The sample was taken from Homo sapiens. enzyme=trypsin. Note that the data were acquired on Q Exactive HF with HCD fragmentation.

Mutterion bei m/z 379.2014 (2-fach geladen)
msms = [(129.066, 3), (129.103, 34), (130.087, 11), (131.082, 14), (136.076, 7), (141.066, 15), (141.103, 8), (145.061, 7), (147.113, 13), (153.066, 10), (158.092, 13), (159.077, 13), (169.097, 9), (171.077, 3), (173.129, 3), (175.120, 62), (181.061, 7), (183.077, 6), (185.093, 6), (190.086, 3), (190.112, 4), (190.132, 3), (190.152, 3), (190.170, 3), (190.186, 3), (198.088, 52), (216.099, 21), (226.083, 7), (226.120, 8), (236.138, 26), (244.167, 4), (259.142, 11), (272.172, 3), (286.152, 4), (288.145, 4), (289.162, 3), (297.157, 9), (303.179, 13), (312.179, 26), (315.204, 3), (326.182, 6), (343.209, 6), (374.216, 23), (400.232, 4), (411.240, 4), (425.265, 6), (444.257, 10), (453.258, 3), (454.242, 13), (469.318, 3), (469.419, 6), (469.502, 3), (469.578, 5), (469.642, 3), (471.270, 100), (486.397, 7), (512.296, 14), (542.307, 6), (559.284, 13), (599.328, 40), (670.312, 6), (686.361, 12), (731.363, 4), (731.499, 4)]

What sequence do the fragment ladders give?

The precursor is at m/z 379.2014, its charge is 2+, and its neutral mass is 756.388 Da.

The y series goes from the C-terminus, and its starting value is water plus a proton (19.018):
y1 175.120: +156.102 = R
y? 303.179: +128.059 = a gap that fits Q, or A + G (order open)
y? 374.216: +71.037 = A
y? 471.270: +97.054 = P
y? 542.307: +71.037 = A
y? 599.328: +57.021 = G
y? 686.361: +87.033 = S
Gap from the last y ion to MH+: 71.03 = A

Series: b; read from: N-terminus; start: a proton (1.007):
b2 159.077: +158.070 = a gap that fits A + S, or G + T (order open)
b3 216.099: +57.022 = G

That gives ASGAPA[gap 128.059]R; these steps do not settle the rest.

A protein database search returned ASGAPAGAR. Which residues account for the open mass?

128.059 Da is GA, whose residues add up to 128.059.
Peptide mass: 756.388 Da (calculated).

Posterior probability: 99%
Annotated peaks: {"int(GA)": 129.066, "a2": 131.082, "b2-18": 141.066, "int(AP-28)": 141.103, "int(SG)": 145.061, "y1-17": 158.092, "b2": 159.077, "int(AP)": 169.097, "y1": 175.120, "b3-18": 198.088, "b3": 216.099, "int(GAP)": 226.120, "y5^2+": 236.138, "y3-17": 286.152, "int(GAPA)": 297.157, "y3": 303.179, "y4": 374.216, "y5-17": 454.242, "y5": 471.270, "y6": 542.307, "y7": 599.328, "y8": 686.361}